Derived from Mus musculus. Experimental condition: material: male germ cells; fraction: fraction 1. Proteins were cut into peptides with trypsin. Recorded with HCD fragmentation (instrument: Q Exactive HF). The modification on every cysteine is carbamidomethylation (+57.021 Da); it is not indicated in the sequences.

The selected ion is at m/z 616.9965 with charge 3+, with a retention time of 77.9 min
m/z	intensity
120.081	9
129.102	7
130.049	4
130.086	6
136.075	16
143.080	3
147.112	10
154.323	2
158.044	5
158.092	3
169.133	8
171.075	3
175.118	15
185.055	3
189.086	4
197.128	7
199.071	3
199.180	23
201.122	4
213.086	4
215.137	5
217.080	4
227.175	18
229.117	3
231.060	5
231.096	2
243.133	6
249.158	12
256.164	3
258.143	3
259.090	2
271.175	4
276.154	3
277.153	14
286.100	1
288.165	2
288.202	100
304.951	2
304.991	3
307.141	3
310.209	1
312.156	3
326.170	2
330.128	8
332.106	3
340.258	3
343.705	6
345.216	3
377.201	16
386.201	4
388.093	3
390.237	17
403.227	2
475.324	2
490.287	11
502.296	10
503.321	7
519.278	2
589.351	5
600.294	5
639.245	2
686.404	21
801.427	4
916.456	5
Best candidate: LLYLLESTDDPVITEK
P(correct): 99%
Competing matches: none close
Formula: C84H137N17O29 | Mass error: -4.9 ppm | Share of listed intensity explained: 39% | Cleavages seen: 11 of 15 | Organism: Mus musculus | Neutral mass: 1847.968 Da | Order taken from the database: L5-T8
Fragment annotation: 199.180 -> a2, 686.404 -> y6, 227.175 -> b2, 390.237 -> b3, 377.201 -> y3, 136.075 -> immonium Y, 490.287 -> y4, 147.112 -> y1, 503.321 -> b4, 129.102 -> y1-H2O, 343.705 -> y6 2+, 130.086 -> y1-NH3, 589.351 -> y5, 916.456 -> y8, 801.427 -> y7, 258.143 -> y2-H2O, 276.154 -> y2, 332.106 -> int(TDD), 312.156 -> int(DPV), 519.278 -> int(YLLE), 475.324 -> a4, 310.209 -> int(PVI)